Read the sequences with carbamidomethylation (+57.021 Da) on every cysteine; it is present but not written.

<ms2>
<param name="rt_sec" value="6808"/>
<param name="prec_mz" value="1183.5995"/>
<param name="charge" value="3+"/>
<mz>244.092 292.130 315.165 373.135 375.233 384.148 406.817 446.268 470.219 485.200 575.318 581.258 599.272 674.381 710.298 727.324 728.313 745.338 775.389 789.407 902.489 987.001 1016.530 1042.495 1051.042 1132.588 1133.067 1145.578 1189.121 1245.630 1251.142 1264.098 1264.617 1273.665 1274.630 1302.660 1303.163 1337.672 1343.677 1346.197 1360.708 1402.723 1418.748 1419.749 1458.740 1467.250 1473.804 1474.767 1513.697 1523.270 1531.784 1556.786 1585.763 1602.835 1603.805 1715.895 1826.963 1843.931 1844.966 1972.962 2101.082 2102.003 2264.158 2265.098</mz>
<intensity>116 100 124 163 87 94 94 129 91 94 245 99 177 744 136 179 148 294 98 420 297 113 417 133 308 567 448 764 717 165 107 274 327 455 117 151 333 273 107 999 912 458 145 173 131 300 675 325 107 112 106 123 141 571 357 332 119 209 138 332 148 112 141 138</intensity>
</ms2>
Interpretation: LTGTNEEISNILYQEQLELSKENLDVEATVR, 0.99
Formula: C152H250N40O57
Explained intensity: 74%
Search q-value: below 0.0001
Protein match: Histidinol dehydrogenase (hisD, A0AAX1K428)
Location: 4-34
Taxon: Streptococcus mutans
Measured neutral mass: 3547.777 Da
Residues whose order the peaks leave open: L1-N5, N10-I11, E15-Q16, T29-R31
Annotation: 375.233 is y3, 446.268 is y4, 575.318 is y5, 674.381 is y6, 789.407 is y7, 902.489 is y8, 1016.530 is y9, 1145.578 is y10, 1273.665 is y11, 1360.708 is y12, 1473.804 is y13, 1602.835 is y14, 1715.895 is y15, 987.001 is y17(2+), 2101.082 is y18, 1051.042 is y18(2+), 2264.158 is y19, 1132.588 is y19(2+), 1189.121 is y20(2+), 1302.660 is y22(2+), 1346.197 is y23(2+), 1402.723 is y24(2+), 1467.250 is y25(2+), 1531.784 is y26(2+), 745.338 is b7, 1343.677 is y12-NH3, 1826.963 is y16-NH3, 1337.672 is y23-NH3(2+), 1458.740 is y25-NH3(2+), 1523.270 is y26-NH3(2+), 470.219 is b5-NH3, 599.272 is b6-NH3, 727.324 is b7-H2O, 728.313 is b7-NH3, 244.092 is NE internal, 292.130 is YQ internal, 315.165 is ISN internal, 373.135 is NEE internal, 1303.163 is y22(2+) M+1

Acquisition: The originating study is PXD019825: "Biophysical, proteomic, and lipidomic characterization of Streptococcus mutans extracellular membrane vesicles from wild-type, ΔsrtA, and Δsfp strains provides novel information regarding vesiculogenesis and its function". Sample: Streptococcus mutans serotype C. Conditions of this sample: material: cytoplasmic membrane; medium: Terleckyj defined medium; genotype: srtA deletion. The protease here was trypsin. The mass spectrometer was Q Exactive HF.